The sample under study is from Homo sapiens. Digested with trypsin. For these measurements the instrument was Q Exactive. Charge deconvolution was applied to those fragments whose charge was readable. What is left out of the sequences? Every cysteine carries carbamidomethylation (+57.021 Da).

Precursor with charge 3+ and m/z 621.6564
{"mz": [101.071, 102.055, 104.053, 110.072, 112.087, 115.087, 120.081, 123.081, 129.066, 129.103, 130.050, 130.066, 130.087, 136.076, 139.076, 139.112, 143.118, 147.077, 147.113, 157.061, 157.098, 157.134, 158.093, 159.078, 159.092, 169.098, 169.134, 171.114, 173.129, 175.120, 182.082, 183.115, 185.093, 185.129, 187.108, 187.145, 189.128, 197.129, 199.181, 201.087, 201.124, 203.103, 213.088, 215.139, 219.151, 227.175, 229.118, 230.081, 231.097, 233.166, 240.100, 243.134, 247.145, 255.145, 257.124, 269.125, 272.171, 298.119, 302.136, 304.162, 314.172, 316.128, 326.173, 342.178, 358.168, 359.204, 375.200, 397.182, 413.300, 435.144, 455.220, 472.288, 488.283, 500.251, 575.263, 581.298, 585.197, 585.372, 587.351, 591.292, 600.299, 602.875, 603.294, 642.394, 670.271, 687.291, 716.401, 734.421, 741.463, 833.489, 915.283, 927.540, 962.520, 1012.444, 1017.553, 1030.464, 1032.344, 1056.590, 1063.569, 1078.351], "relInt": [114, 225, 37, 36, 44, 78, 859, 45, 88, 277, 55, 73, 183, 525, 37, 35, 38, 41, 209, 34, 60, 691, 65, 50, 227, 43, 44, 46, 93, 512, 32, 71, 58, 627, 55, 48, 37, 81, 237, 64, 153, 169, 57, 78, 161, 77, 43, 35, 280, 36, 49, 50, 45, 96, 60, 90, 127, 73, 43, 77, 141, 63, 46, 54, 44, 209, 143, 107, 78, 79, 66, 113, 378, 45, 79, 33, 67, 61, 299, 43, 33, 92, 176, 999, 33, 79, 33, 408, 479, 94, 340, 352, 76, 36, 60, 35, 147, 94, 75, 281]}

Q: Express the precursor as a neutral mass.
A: A neutral mass of 1861.947 Da follows from (m/z − 1.00728) × 3.

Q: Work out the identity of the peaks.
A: 101.071 is imm(Q), 102.055 is imm(E), 112.087 is imm(R-NH3), 120.081 is imm(F), 158.093 is y1-NH3, 175.120 is y1, 203.103 is a2, 213.088 is b2-H2O, 231.097 is b2, 302.136 is b3, 304.162 is y2, 314.172 is int(LAE), 358.168 is y3-NH3, 359.204 is y6-NH3++, 375.200 is y3, 488.283 is y4, 587.351 is y5, 670.271 is b6-NH3, 687.291 is b6, 716.401 is y6-H2O, 734.421 is y6, 833.489 is y7, 962.520 is y8, 1012.444 is b9-H2O, 1030.464 is b9, 1063.569 is y9

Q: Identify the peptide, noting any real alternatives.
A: {"TEAEQQITEVFVLAER": "99%"}

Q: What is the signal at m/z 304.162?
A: Assignment for m/z 304.162: y2, i.e. the last 2 residues (ER), charge 1+.

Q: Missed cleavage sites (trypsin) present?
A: No missed cleavages.

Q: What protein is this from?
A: Proliferation marker protein Ki-67 (MKI67, P46013), residues 3099 to 3114.

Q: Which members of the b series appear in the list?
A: b2, b3, b6 and b9.